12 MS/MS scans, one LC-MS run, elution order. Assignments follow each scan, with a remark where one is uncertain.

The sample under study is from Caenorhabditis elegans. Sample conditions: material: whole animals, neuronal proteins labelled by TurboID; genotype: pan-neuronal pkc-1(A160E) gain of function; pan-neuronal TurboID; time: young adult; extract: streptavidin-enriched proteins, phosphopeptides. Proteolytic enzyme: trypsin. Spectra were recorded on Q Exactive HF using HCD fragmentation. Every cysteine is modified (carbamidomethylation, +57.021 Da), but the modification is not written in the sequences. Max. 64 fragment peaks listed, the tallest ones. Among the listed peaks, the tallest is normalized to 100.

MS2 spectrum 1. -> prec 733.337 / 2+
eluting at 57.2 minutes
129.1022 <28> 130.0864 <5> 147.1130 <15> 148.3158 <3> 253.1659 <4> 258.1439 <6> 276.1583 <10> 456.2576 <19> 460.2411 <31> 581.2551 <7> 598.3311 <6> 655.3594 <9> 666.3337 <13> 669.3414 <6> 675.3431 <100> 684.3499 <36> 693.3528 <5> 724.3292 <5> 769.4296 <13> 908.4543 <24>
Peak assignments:
ion	m/z
y1 +K	147.1130
y2 +E	276.1583
y4 +PS	460.2411
b4	456.2576
b6 +AA	598.3311
b7 +G	655.3594
y1-H2O	129.1022
y1-NH3	130.0864
y2-H2O	258.1439
b2-NH3	253.1659
b10-H3PO4	908.4543
parent-H3PO4++	684.3499
parent-H2O++	724.3292
Best hit: IRADAAGPSS(+79.97)PSEK, likely / IRADAAGPS(+79.97)SPSEK, long shot
Protein: Uncharacterized protein C06E1.9 (C06E1.9, P34304)

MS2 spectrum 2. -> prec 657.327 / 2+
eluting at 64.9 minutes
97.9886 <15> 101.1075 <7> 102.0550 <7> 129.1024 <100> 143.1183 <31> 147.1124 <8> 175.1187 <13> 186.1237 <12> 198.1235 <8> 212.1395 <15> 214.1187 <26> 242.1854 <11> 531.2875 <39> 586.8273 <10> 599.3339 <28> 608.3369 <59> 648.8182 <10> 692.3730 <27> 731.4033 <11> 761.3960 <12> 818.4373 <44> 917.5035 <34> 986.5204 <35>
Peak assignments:
ion	m/z
y1 +R	175.1187
y5	531.2875
y7 +SL	731.4033
y8 +S	818.4373
y9 +V	917.5035
y10-H3PO4	986.5204
b2-H2O	212.1395
a1	101.1075
parent-H3PO4++	608.3369
parent-NH3++	648.8182
Best hit: KTS(+79.97)VSSLPTSAR, very likely / KT(+79.97)SVSSLPTSAR, long shot
Modifications: phosphorylation on S3
Cleavages seen: 5 of 11
Protein: Protein unc-33 (unc-33, Q01630)
Residues whose order the peaks leave open: K1-S3, S6-L7, P8-A11

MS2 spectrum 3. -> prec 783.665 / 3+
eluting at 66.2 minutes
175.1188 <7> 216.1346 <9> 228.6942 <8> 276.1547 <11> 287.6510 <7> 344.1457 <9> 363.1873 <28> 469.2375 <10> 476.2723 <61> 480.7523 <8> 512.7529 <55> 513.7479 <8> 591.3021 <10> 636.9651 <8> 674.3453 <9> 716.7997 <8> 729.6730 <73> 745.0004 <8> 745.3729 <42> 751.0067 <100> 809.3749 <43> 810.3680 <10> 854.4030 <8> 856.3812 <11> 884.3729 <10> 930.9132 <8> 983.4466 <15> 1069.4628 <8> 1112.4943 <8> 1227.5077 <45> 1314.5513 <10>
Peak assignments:
ion	m/z
y2 +EK	276.1547
y3 +S	363.1873
y4 +I	476.2723
y5 +D	591.3021
y7 +AM(+15.99)	809.3749
y8++ +K	469.2375
y9++ +S	512.7529
b3 +LDD	344.1457
y7-CH4SO	745.3729
y9-CH4SO++	480.7523
y19-H3PO4++	1069.4628
b8-H3PO4	854.4030
b9-H3PO4	983.4466
b10-H3PO4	1112.4943
b11-H3PO4	1227.5077
b12-H3PO4	1314.5513
parent-H3PO4+++	751.0067
internal SK	216.1346
Best hit: LDDVREGS(+79.97)EEDSKAM(+15.99)DISEK, near certain
Modifications: phosphorylation on S8 and oxidation on M15
Cleavages seen: 8 of 19
Protein: Major facilitator superfamily (MFS) profile domain-containing protein (mct-6, O17328)
Residues whose order the peaks leave open: L1-D3, V4-D11, A14-M15, E19-K20

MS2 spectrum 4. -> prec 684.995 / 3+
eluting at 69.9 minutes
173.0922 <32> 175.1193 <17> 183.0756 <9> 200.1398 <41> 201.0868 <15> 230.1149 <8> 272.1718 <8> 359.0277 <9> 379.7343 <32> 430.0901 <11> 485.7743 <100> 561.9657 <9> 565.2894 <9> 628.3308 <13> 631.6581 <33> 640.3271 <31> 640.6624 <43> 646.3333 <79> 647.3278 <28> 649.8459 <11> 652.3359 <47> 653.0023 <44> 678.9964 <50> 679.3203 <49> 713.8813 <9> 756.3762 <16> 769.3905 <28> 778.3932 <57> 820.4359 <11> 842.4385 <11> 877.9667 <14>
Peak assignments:
ion	m/z
y1 +R	175.1193
y6++	379.7343
y8++ +PD	485.7743
b2 +EA	201.0868
y12-H3PO4++	649.8459
y13-H3PO4++	713.8813
y14-H3PO4++	778.3932
y15-H3PO4++	842.4385
y16-H3PO4++	877.9667
b2-H2O	183.0756
a2	173.0922
parent-H3PO4+++	652.3359
parent-H2O+++	678.9964
parent-NH3+++	679.3203
internal AK	200.1398
Best hit: EAAKEQSATS(+79.97)PDRSLLNR, likely / EAAKEQS(+79.97)ATSPDRSLLNR, long shot / EAAKEQSAT(+79.97)SPDRSLLNR, long shot
Protein: Lethal giant larvae homologue 2 domain-containing protein (tom-1, A0A0K3ATN9)

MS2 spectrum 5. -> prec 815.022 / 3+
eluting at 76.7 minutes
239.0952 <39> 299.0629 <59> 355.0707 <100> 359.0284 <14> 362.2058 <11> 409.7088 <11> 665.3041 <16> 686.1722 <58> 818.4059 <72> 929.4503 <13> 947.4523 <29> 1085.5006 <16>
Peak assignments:
ion	m/z
y3 +SQK	362.2058
y7	818.4059
y7++	409.7088
y8 +E	947.4523
b8	929.4503
y12-H3PO4++	665.3041
b10-H3PO4	1085.5006
Best hit: VKHDFQSSSS(+79.97)PSEEPLDMSQK, likely / VKHDFQSSSSPS(+79.97)EEPLDMSQK, long shot

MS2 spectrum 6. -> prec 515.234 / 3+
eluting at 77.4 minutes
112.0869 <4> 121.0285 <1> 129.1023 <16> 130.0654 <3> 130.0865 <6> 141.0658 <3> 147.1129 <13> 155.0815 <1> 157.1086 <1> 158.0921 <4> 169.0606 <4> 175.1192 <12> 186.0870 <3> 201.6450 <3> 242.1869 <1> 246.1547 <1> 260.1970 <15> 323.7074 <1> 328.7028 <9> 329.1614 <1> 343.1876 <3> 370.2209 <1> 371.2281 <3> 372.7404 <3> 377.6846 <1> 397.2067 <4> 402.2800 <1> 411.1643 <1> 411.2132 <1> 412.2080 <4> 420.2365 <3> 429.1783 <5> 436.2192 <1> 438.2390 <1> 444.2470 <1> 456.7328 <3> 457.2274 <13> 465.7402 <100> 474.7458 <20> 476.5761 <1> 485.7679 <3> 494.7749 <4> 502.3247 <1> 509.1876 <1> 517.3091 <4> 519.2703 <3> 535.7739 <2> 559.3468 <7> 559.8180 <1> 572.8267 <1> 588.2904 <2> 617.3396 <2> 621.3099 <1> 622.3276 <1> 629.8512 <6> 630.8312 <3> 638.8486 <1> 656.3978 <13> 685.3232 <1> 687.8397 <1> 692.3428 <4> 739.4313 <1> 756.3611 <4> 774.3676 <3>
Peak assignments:
ion	m/z
y1 +K	147.1129
y2 +I	260.1970
y4 +LE	502.3247
y5 +G	559.3468
y6 +P	656.3978
y6++	328.7028
b2 +AN	186.0870
b4 +S(+79.97)R	509.1876
y1-H2O	129.1023
y1-NH3	130.0865
y2-H2O	242.1869
y3-H2O	371.2281
y7-H3PO4	739.4313
y7-H3PO4++	370.2209
y12-H3PO4++	687.8397
b2-NH3	169.0606
b4-H3PO4	411.2132
a2	158.0921
internal PGLE	397.2067
immonium R-NH3	112.0869
Best hit: ANS(+79.97)RPTT(+79.97)PGLEIK, very likely
Modifications: phosphorylation on S3 and phosphorylation on T7
Cleavages seen: 7 of 12
Protein: Intermediate Filament Organize (ifo-1, Q20330)
Residues whose order the peaks leave open: A1-N2, S3-R4, P5-T7, L10-E11

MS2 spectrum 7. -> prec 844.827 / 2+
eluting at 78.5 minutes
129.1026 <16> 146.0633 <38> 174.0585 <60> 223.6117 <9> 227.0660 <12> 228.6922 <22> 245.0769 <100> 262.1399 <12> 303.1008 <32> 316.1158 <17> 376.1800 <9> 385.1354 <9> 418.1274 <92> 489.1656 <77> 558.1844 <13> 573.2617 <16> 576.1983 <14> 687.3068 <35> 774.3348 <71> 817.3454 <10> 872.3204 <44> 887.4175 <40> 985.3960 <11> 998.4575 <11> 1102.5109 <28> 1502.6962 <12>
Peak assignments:
ion	m/z
y2 +DK	262.1399
y3 +N	376.1800
y7	872.3204
y8 +L	985.3960
b1 +(+42.01)-M	174.0585
b2 +E	303.1008
b3 +D	418.1274
b4 +A	489.1656
b5 +S	576.1983
b7 +QL	817.3454
y1-H2O	129.1026
y5-H3PO4	573.2617
y6-H3PO4	687.3068
y7-H3PO4	774.3348
y8-H3PO4	887.4175
y10-H3PO4	1102.5109
b5-H2O	558.1844
a1	146.0633
internal ED-H2O	227.0660
internal ED	245.0769
internal EDA	316.1158
Best hit: (+42.01)-MEDASQLSNS(+79.97)QNDK, near certain
Modifications: acetylation on the N-terminus and phosphorylation on S10
Cleavages seen: 9 of 13
Protein: Striatin N-terminal domain-containing protein (cash-1, A0A486WY88)
Residues whose order the peaks leave open: S8-Q11, D13-K14

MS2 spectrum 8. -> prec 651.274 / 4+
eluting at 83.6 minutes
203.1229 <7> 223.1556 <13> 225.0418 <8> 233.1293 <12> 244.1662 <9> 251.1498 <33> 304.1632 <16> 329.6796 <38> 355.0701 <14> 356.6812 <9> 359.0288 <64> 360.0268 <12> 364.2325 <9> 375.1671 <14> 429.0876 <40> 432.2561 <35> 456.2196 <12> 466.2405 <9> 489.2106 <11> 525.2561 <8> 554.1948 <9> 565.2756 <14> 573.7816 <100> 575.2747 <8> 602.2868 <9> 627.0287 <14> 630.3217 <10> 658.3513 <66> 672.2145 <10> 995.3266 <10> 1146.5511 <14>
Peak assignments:
ion	m/z
y2 +ER	304.1632
y3 +K	432.2561
y5 +PE	658.3513
y5++	329.6796
y8++ +YNN	525.2561
y9 +P	1146.5511
y9++	573.7816
y10++ +I	630.3217
y11+++ +H	466.2405
b4	554.1948
b4-H3PO4	456.2196
b8-H3PO4	995.3266
internal IH-CO	223.1556
internal IH	251.1498
internal IHI	364.2325
internal PYN	375.1671
internal PYNN	489.2106
Best hit: SERT(+79.97)PCS(+79.97)DIHIPYNNPEKER, toss-up / S(+79.97)ERTPCS(+79.97)DIHIPYNNPEKER, long shot
Protein: Calcineurin-interacting protein 2 (cnp-2, Q9U2D6)

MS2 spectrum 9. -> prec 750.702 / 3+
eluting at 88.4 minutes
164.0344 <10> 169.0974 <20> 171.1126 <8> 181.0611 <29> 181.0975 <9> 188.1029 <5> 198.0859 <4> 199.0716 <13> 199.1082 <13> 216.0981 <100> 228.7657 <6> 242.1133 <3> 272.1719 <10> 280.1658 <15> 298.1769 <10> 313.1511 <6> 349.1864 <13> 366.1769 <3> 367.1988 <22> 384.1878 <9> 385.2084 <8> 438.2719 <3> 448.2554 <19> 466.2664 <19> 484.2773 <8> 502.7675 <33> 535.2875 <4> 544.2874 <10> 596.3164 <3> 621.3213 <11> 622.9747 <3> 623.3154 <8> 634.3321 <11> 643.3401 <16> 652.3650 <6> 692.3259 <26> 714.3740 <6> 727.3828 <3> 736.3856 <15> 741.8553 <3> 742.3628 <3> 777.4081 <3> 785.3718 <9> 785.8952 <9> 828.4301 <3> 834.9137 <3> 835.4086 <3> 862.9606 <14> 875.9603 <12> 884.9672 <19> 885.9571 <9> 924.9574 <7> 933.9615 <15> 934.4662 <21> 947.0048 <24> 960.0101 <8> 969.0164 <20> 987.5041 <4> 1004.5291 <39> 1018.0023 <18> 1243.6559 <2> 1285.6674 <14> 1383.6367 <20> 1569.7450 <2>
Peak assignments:
ion	m/z
y2 +PR	272.1719
y9	1004.5291
y9++	502.7675
y12 +PTT(+79.97)	1383.6367
y12++	692.3259
y13++ +V	741.8553
y14 +S	1569.7450
y14++	785.3718
y15++ +V	834.9137
y17++ +PT	933.9615
y19++ +PA	1018.0023
b2 +SQ	216.0981
b3 +P	313.1511
b4 +A	384.1878
y9-NH3	987.5041
y10-H3PO4++	544.2874
y12-H3PO4	1285.6674
y12-H3PO4++	643.3401
y14-H3PO4++	736.3856
y17-H3PO4++	884.9672
y17-H2O++	924.9574
y19-H3PO4++	969.0164
b2-H2O	198.0859
b2-NH3	199.0716
b4-H2O	366.1769
a2	188.1029
internal PA	169.0974
internal PT-CO	171.1126
internal PT-H2O	181.0975
internal PT	199.1082
internal PSG	242.1133
internal PTV-H2O	280.1658
internal PTV	298.1769
internal PAPT	367.1988
internal PTVS	385.2084
internal PAPTV	466.2664
internal PTVSV	484.2773
y13++ isotope	742.3628
y15++ isotope	835.4086
y17++ isotope	934.4662
Best hit: SQPAPTVSVPTT(+79.97)PSGTSFRPR, near certain
Modifications: phosphorylation on T12
Cleavages seen: 9 of 20
Protein: WD_REPEATS_REGION domain-containing protein (rbc-2, Q9BL05)
Residues whose order the peaks leave open: S1-Q2, P5-T6, P10-T12, P13-R19, P20-R21

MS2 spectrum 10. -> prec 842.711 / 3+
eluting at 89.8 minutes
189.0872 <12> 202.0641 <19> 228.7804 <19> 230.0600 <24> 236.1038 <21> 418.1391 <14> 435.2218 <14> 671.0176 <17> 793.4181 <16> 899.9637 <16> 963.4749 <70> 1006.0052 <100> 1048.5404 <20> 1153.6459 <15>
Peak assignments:
ion	m/z
y5	435.2218
y11	963.4749
y19++	899.9637
y21++ +PD	1006.0052
b2 +TS	189.0872
b4-H3PO4	418.1391
Best hit: TSS(+79.97)CPDITSLGLNHPTTSAASSGGK, toss-up / TS(+79.97)SCPDITSLGLNHPTTSAASSGGK, long shot

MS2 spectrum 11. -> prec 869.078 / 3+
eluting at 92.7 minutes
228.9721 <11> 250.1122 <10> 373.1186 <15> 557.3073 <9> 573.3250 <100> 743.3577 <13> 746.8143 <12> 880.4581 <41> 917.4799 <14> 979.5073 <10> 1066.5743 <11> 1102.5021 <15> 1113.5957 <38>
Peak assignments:
ion	m/z
y5	573.3250
y8 +CAI	917.4799
y10 +PV	1113.5957
y10++	557.3073
y13++ +PCD	743.3577
b13++	746.8143
b10-H2O	1102.5021
internal PCD	373.1186
Best hit: NKGEART(+79.97)PVSPCDPVCAIPESIK, toss-up / NKGEARTPVS(+79.97)PCDPVCAIPESIK, long shot

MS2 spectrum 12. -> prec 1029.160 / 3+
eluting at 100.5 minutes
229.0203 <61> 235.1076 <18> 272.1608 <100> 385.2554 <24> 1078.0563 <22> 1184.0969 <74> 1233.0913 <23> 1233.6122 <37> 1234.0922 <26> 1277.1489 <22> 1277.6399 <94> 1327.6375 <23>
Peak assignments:
ion	m/z
y3 +PIR	385.2554
y10	1277.6399
y21++	1233.0913
b3 +SIA	272.1608
y19-H3PO4++	1078.0563
y21-H3PO4++	1184.0969
y23-H3PO4++	1277.1489
internal AY	235.1076
Best hit: SIAYGEPDALINYSQADS(+79.97)PSQKREPIR, long shot / SIAYGEPDALINYSQADSPS(+79.97)QKREPIR, long shot / SIAYGEPDALINYS(+79.97)QADSPSQKREPIR, long shot